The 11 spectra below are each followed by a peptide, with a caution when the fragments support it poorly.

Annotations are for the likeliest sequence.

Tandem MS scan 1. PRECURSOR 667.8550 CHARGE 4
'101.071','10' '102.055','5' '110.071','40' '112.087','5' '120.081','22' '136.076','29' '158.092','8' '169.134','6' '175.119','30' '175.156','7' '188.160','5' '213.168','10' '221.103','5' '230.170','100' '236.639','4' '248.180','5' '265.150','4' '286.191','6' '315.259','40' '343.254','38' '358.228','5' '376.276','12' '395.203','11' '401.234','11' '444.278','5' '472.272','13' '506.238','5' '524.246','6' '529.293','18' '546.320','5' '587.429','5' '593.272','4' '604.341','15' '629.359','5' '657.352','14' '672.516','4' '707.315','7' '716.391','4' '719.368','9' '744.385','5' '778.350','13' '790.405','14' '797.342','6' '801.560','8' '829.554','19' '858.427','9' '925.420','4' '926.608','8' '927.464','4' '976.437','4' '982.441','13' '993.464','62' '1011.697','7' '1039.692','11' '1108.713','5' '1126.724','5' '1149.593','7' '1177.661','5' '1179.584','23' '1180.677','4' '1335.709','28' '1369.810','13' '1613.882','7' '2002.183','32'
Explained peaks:
175.119	y1 +R
604.341	y5
719.368	y6 +D
790.405	y7 +A
927.464	y8 +H
587.429	b1 +[TMT6plex]-K[TMT6plex]
829.554	b3 +LE
926.608	b4 +P
1039.692	b5 +L
1126.724	b6 +S
1369.810	b8 +QD
1613.882	b10 +ED
158.092	y1-NH3
976.437	y17-NH3++
1108.713	b6-H2O
672.516	a2
801.560	a3
1011.697	a5
101.071	Imm-Q
102.055	Imm-E
110.071	Imm-H
112.087	Imm-R-NH3
230.170	cleaved tag
Peptide call: [TMT6plex]-K[TMT6plex]LEPLSQDEDQHADLTQSR
Match confidence: 99%
Error: +1.5 ppm

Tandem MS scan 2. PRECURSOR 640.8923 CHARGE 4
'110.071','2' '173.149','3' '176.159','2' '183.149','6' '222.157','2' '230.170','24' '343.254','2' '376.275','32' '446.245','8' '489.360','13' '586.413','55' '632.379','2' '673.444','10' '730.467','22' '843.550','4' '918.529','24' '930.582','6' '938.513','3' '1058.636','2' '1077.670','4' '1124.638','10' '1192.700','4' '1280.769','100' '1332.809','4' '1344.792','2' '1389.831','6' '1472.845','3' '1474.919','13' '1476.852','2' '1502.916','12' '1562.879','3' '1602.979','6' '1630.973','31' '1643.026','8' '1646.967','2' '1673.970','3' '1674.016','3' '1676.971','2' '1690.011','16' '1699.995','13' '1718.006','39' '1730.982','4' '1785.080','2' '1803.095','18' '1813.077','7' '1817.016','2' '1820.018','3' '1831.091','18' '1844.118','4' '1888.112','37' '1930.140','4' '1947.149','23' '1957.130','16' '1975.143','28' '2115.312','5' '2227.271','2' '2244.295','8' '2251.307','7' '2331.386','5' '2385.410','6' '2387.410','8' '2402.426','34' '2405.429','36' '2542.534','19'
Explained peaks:
376.275	y1 +K[TMT6plex]
489.360	y2 +I
586.413	y3 +P
673.444	y4 +S
730.467	y5 +G
843.550	y6 +L
930.582	y7 +S
1058.636	y8 +Q
1643.026	y12
2115.312	y14 +K[TMT6plex]D
446.245	b2 +[TMT6plex]-TD
918.529	b4 +K[TMT6plex]D
1332.809	b6 +GK[TMT6plex]
1389.831	b7 +G
1502.916	b8 +I
1630.973	b9 +Q
1718.006	b10 +S
1831.091	b11 +L
1888.112	b12 +G
1975.143	b13 +S
1699.995	b10-H2O
1813.077	b11-H2O
1957.130	b13-H2O
1474.919	a8
1602.979	a9
1690.011	a10
1803.095	a11
1947.149	a13
230.170	cleaved tag
Peptide call: [TMT6plex]-TDK[TMT6plex]DGK[TMT6plex]GIQSLGSPIK[TMT6plex]
Match confidence: 99%
Error: -0.2 ppm

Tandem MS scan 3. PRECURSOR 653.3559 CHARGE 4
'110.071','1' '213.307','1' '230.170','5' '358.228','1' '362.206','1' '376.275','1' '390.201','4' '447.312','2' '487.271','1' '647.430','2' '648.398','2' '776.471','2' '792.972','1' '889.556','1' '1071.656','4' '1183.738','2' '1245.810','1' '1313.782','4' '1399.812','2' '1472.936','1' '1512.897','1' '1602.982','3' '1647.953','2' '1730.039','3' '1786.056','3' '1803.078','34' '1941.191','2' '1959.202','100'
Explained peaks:
376.275	y1 +K[TMT6plex]
447.312	y2 +A
776.471	y5 +LES
889.556	y6 +L
358.228	b2 +[TMT6plex]-AG
110.071	Imm-H
230.170	cleaved tag
Peptide call: [TMT6plex]-AGTLIM[Oxidation]ALHDSSDYLLESAK[TMT6plex] picked at isotope +1
Match confidence: 75%

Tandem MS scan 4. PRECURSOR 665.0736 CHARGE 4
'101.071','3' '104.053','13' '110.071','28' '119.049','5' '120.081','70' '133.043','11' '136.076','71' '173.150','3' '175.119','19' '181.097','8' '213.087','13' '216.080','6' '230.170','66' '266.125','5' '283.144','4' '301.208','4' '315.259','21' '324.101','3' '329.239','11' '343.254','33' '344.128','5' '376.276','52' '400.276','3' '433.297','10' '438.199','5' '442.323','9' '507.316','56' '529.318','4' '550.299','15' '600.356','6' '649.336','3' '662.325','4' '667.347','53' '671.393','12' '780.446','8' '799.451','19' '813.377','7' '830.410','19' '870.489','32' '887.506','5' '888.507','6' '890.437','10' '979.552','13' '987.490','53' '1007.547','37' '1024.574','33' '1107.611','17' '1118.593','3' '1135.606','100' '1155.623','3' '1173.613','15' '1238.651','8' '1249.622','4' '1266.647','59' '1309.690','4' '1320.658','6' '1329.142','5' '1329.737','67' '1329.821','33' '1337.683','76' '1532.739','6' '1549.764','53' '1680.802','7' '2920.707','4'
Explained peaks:
376.276	y1 +K[TMT6plex]
507.316	y2 +M
667.347	y3 +C[Carbamidomethyl]
830.410	y4 +Y
301.208	b1 +[TMT6plex]-A
400.276	b2 +V
529.318	b3 +E
600.356	b4 +A
671.393	b5 +A
799.451	b6 +Q
870.489	b7 +A
1007.547	b8 +H
1135.606	b9 +Q
1266.647	b10 +M
1337.683	b11 +A
1549.764	b13 +PD
1680.802	b14 +M
649.336	y3-H2O
813.377	y4-NH3
1249.622	b10-NH3
1320.658	b11-NH3
1532.739	b13-NH3
979.552	a8
1107.611	a9
1238.651	a10
1309.690	a11
1329.142	prec++
213.087	PD internal
266.125	HQ internal
324.101	YC[Carbamidomethyl] internal
344.128	PDM internal
101.071	Imm-Q
104.053	Imm-M
110.071	Imm-H
120.081	Imm-F
133.043	Imm-C(cam)
136.076	Imm-Y
230.170	cleaved tag
Peptide call: [TMT6plex]-AVEAAQAHQMAPDMFYC[Carbamidomethyl]MK[TMT6plex]
Match confidence: 99%
Error: -0.9 ppm

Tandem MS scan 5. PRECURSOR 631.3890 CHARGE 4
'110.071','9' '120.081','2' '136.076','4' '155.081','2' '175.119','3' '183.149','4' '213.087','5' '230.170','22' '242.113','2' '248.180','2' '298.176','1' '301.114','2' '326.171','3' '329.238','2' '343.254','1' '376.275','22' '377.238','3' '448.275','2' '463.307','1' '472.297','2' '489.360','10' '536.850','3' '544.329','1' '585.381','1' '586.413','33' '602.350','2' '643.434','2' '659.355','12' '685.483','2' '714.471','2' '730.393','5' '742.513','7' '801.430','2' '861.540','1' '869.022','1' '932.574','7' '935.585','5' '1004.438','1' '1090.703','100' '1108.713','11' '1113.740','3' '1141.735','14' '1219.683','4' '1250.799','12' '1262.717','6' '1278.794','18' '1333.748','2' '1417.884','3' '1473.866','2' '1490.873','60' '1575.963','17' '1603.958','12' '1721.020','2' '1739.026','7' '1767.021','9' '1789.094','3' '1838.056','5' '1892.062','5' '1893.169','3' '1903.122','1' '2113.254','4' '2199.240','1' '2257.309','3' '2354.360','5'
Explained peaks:
376.275	y1 +K[TMT6plex]
489.360	y2 +I
586.413	y3 +P
685.483	y4 +V
343.254	b1 +[TMT6plex]-I
472.297	b2 +E
585.381	b3 +I
1141.735	b6 +AQK[TMT6plex]
1278.794	b7 +H
1490.873	b9 +PD
1603.958	b10 +I
1767.021	b11 +Y
1838.056	b12 +A
1113.740	a6
1250.799	a7
1575.963	a10
1739.026	a11
213.087	PD internal
326.171	PDI internal
110.071	Imm-H
136.076	Imm-Y
230.170	cleaved tag
Peptide call: [TMT6plex]-IEIAQK[TMT6plex]HPDIYAVPIK[TMT6plex]
Match confidence: 99%
Error: +1.1 ppm

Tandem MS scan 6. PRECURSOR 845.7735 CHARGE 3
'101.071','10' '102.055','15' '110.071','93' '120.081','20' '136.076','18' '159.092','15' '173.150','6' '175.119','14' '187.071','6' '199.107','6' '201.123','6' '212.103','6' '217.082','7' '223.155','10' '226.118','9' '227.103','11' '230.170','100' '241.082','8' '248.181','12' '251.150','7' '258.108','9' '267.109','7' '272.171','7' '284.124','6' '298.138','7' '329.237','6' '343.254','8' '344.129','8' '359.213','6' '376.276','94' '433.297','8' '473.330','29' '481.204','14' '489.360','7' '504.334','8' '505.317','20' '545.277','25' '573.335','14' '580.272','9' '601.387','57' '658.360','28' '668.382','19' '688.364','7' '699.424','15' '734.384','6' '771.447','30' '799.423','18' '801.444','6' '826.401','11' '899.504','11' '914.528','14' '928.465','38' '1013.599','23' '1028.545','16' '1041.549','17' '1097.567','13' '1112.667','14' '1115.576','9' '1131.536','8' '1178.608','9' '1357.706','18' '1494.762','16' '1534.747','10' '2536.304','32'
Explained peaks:
376.276	y1 +K[TMT6plex]
505.317	y2 +E
668.382	y3 +Y
799.423	y4 +M
928.465	y5 +E
1041.549	y6 +I
1178.608	y7 +H
359.213	b1 +[TMT6plex]-E
545.277	b3 +AD
658.360	b4 +L
771.447	b5 +L
899.504	b6 +Q
1028.545	b7 +E
1115.576	b8 +S
1357.706	b10 +LE
1494.762	b11 +H
1097.567	b8-H2O
187.071	AD internal
201.123	SL internal
217.082	ES internal
223.155	HI-CO internal
251.150	HI internal
258.108	QE internal
267.109	EH internal
101.071	Imm-Q
102.055	Imm-E
110.071	Imm-H
136.076	Imm-Y
230.170	cleaved tag
Peptide call: [TMT6plex]-EADLLQESLEHIEMYEK[TMT6plex]
Match confidence: 99%
Error: +0.3 ppm

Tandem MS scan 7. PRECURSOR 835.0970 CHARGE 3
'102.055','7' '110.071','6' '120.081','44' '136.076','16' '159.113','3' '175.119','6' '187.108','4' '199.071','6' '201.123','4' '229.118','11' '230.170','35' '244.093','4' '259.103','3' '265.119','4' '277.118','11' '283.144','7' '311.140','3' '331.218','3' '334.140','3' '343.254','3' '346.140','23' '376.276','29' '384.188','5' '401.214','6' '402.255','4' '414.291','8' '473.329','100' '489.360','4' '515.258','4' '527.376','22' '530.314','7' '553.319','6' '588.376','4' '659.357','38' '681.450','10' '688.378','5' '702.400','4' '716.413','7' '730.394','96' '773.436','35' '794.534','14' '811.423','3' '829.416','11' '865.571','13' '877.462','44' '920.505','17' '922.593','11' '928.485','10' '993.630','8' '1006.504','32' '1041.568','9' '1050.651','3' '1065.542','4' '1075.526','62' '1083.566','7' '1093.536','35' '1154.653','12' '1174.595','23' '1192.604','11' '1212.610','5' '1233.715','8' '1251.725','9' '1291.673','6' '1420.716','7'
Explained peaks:
376.276	y1 +K[TMT6plex]
473.329	y2 +P
716.413	y4 +EN
773.436	y5 +G
920.505	y6 +F
1083.566	y7 +Y
1212.610	y8 +E
331.218	b1 +[TMT6plex]-T
402.255	b2 +A
530.314	b3 +Q
659.357	b4 +E
730.394	b5 +A
877.462	b6 +F
1006.504	b7 +E
1093.536	b8 +S
1192.604	b9 +V
1291.673	b10 +V
1420.716	b11 +E
1075.526	b8-H2O
1174.595	b9-H2O
702.400	a5
1065.542	a8
829.416	prec-NH3+++
159.113	SV-CO internal
187.108	SV internal
201.123	VE-CO internal
229.118	VE internal
244.093	EN internal
277.118	FE internal
283.144	YF-CO internal
311.140	YF internal
334.140	FGE internal
102.055	Imm-E
120.081	Imm-F
136.076	Imm-Y
230.170	cleaved tag
Peptide call: [TMT6plex]-TAQEAFESVVEYFGENPK[TMT6plex]
Match confidence: 99%
Error: +0.3 ppm

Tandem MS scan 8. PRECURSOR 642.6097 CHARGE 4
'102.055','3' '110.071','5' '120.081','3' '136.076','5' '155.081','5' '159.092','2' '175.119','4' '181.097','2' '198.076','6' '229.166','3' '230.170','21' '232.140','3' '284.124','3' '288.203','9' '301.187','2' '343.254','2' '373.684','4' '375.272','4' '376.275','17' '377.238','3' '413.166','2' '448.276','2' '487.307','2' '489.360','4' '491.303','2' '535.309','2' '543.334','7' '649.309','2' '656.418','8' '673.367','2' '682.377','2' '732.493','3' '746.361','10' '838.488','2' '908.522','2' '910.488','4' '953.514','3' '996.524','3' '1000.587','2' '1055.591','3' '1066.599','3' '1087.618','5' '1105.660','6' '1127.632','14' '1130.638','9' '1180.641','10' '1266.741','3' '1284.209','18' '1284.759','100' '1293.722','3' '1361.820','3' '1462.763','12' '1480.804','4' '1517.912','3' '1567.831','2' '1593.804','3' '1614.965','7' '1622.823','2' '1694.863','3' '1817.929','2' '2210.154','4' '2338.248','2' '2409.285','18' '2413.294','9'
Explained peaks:
376.275	y1 +K[TMT6plex]
732.493	y4 +SIR
1105.660	y7 +MLE
1480.804	y10 +PYD
1567.831	y11 +S
1817.929	y13 +SY
1000.587	b4
1087.618	b5 +S
1462.763	b8 +PYD
1593.804	b9 +M
535.309	b5-H2O++
1284.209	prec++
102.055	Imm-E
136.076	Imm-Y
230.170	cleaved tag
Peptide call: [TMT6plex]-YK[TMT6plex]SYSPYDMLESIRK[TMT6plex]
Match confidence: 98%
Error: +0.9 ppm

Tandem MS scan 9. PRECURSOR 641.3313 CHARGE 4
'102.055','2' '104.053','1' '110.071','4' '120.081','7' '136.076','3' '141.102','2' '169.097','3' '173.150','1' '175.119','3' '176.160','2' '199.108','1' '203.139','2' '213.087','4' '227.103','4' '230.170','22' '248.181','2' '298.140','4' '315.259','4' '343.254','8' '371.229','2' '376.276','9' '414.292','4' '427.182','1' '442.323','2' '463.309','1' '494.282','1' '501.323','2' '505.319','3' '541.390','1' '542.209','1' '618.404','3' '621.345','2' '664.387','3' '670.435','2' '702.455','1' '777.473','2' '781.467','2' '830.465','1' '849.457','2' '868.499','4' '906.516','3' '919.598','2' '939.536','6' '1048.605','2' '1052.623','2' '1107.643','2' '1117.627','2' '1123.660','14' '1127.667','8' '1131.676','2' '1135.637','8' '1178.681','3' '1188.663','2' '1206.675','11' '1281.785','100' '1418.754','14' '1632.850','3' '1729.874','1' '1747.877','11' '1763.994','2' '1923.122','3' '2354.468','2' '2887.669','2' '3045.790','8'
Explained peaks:
203.139	y2 +LA
371.229	y4 +PA
1048.605	b6
1135.637	b7 +S
1206.675	b8 +A
1418.754	b10 +PD
1632.850	b12 +VD
1747.877	b13 +D
1117.627	b7-H2O
1188.663	b8-H2O
1729.874	b13-H2O
1107.643	a7
1178.681	a8
102.055	Imm-E
120.081	Imm-F
230.170	cleaved tag
Peptide call: [TMT6plex]-TDK[TMT6plex]SSASAPDVDDPEAFPALA
Match confidence: 90%
Error: +2.3 ppm

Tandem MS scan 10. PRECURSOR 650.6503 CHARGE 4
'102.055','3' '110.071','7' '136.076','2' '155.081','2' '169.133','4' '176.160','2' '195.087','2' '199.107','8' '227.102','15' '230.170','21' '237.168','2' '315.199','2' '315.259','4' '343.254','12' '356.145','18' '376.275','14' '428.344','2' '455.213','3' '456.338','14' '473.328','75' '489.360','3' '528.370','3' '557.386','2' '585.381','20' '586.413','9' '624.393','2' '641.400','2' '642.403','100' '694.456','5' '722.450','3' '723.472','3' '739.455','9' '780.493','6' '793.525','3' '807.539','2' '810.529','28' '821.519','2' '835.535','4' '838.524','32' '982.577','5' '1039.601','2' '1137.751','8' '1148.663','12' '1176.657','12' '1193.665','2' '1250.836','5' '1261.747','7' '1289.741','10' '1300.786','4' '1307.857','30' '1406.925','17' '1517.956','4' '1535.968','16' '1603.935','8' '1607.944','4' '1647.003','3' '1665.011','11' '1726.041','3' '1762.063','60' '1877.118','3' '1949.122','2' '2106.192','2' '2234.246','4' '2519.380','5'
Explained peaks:
376.275	y1 +K[TMT6plex]
473.328	y2 +P
237.168	y2++
586.413	y3 +L
723.472	y4 +H
780.493	y5 +G
1137.751	y6 +K[TMT6plex]
1250.836	y7 +L
1307.857	y8 +G
1406.925	y9 +V
1535.968	y10 +E
1665.011	y11 +E
1762.063	y12 +P
343.254	b1 +[TMT6plex]-L
456.338	b2 +L
585.381	b3 +E
642.403	b4 +G
739.455	b5 +P
838.524	b6 +V
1193.665	b9 +PEE
1877.118	b14
1517.956	y10-H2O
1647.003	y11-H2O
624.393	b4-H2O
315.259	a1
428.344	a2
557.386	a3
810.529	a6
155.081	GP internal
195.087	GH internal
199.107	PE-CO internal
227.102	PE internal
356.145	PEE internal
455.213	VPEE internal
528.370	GLK[TMT6plex] internal
102.055	Imm-E
110.071	Imm-H
230.170	cleaved tag
Peptide call: [TMT6plex]-LLEGPVPEEVGLK[TMT6plex]GHLPK[TMT6plex]
Match confidence: 99%
Error: +0.1 ppm

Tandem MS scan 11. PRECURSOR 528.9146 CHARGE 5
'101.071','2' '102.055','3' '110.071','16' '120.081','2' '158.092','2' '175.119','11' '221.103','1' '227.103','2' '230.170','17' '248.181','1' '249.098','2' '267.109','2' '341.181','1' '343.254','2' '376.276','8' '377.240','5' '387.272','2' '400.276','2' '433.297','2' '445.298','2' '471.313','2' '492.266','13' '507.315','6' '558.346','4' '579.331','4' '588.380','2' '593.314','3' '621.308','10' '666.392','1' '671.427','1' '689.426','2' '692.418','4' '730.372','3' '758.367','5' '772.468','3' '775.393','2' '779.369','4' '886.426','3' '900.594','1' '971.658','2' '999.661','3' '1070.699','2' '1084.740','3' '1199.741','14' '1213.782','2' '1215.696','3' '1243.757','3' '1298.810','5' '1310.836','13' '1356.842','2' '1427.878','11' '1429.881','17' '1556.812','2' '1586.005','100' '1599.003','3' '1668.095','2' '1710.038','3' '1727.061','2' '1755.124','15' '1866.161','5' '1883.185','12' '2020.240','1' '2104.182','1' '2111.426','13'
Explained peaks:
175.119	y1 +R
971.658	y6
1084.740	y7 +I
1213.782	y8 +E
1310.836	y9 +P
1668.095	y10 +K[TMT6plex]
1755.124	y11 +S
1883.185	y12 +Q
2020.240	y13 +H
377.240	b1 +[TMT6plex]-F
492.266	b2 +D
621.308	b3 +E
758.367	b4 +H
886.426	b5 +Q
1556.812	b9
158.092	y1-NH3
1866.161	y12-NH3
593.314	a3
730.372	a4
101.071	Imm-Q
102.055	Imm-E
110.071	Imm-H
120.081	Imm-F
230.170	cleaved tag
Peptide call: [TMT6plex]-FDEHQSK[TMT6plex]PEILNLVK[TMT6plex]R
Match confidence: 99%
Error: -0.1 ppm

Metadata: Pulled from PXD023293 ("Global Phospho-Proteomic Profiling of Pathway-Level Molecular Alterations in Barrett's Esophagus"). The material is from Homo sapiens. Cleavage enzyme: trypsin. Spectra were acquired on Q Exactive HF-X. The software merged each recognised isotope cluster into one peak at charge 1.